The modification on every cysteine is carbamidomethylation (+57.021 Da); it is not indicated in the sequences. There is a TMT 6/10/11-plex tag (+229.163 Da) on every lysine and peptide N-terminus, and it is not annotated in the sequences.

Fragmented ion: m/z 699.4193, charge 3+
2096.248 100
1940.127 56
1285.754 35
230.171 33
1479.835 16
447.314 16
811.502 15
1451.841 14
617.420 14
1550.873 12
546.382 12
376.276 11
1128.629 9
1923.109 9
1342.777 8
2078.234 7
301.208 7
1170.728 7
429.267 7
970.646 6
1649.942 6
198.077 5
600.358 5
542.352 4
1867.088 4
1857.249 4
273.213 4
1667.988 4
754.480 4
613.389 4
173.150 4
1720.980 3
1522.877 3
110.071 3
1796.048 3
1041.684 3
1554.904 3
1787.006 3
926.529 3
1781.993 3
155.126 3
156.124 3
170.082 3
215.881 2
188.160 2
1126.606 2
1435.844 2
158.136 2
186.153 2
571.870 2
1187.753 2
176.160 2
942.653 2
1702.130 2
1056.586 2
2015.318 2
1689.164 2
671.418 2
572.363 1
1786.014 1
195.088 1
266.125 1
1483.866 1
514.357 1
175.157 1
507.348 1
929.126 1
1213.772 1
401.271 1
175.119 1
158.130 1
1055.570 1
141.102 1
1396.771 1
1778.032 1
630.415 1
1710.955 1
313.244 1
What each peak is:
110.071  immonium H
195.088  int(GH)
230.171  tag ion
266.125  int(GHA)
273.213  a1
301.208  b1
376.276  y1
401.271  a2
429.267  b2
447.314  y2
514.357  a3
542.352  b3
546.382  y3
613.389  b4
617.420  y4
754.480  y5
811.502  y6
926.529  y7
942.653  a5
970.646  b5
1041.684  b6
1055.570  y8
1126.606  y9
1170.728  b7
1285.754  b8
1342.777  b9
1451.841  a10
1479.835  b10
1483.866  y10
1522.877  a11
1550.873  b11
1554.904  y11
1649.942  b12
1667.988  y12
1720.980  b13
1778.032  y13-H2O
1796.048  y13
2096.248  precursor
ID: AQLAKAEDGHAVAK 99%
Modifications: only the fixed ones
Theoretical neutral mass: 2095.2358 Da
Bond coverage: 13 of 13
Protein match: Lamin-B2 (LMNB2, Q03252)
Organism: Homo sapiens
Observed mass: 2095.236 Da
Residues whose order the peaks leave open: none

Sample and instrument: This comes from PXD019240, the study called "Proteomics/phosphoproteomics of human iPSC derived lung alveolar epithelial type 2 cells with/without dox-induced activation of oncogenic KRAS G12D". The sample was prepared from Homo sapiens. Recorded for this sample: strain: iPSC line with NKX2-1 GFP and SFTPC tdTomato reporters; material: iPSC-derived alveolar epithelial type 2 cells; genotype: doxycycline-inducible KRAS G12D in AAVS1; extract: whole proteome; tmt mix: doxycycline vs vehicle. Digest: trypsin. Run on Q Exactive HF-X. Fragment peaks have been charge-reduced to 1+ wherever their charge could be determined.